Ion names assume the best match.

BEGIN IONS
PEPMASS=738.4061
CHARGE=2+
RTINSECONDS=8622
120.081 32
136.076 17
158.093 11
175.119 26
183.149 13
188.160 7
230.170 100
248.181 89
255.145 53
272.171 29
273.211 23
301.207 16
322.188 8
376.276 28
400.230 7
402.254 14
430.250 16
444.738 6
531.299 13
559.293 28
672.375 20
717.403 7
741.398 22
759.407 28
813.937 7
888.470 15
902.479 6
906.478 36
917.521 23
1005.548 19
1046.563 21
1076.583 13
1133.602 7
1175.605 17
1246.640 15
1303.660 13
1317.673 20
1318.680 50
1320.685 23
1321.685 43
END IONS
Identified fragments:
175.12	y(1) +R
272.17	y(2) +P
400.23	y(4) +GA
717.40	y(7) +FVA
917.52	y(9) +LS
1046.56	y(10) +E
1175.61	y(11) +E
301.21	b(1) +[TMT6plex]-A
430.25	b(2) +E
559.29	b(3) +E
672.38	b(4) +L
759.41	b(5) +S
906.48	b(6) +F
1005.55	b(7) +V
1076.58	b(8) +A
1133.60	b(9) +G
158.09	y(1)-17
255.15	y(2)-17
741.40	b(5)-18
888.47	b(6)-18
273.21	a(1)
402.25	a(2)
531.30	a(3)
120.08	imm. F
230.17	tag ion
Best match: [TMT6plex]-AEELSFVAGAPR
Estimated probability: 0.99
Mass error: -0.4 ppm | Cleavages seen: 11 of 11 | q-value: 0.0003 | Order not shown by the fragments: none

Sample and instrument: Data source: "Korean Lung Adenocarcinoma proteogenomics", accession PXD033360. The sample was sourced from Homo sapiens. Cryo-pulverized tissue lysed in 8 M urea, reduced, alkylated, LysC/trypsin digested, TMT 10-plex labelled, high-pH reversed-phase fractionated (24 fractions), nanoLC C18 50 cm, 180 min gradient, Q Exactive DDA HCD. The proteins were cleaved with trypsin. Instrument: Q Exactive, HCD.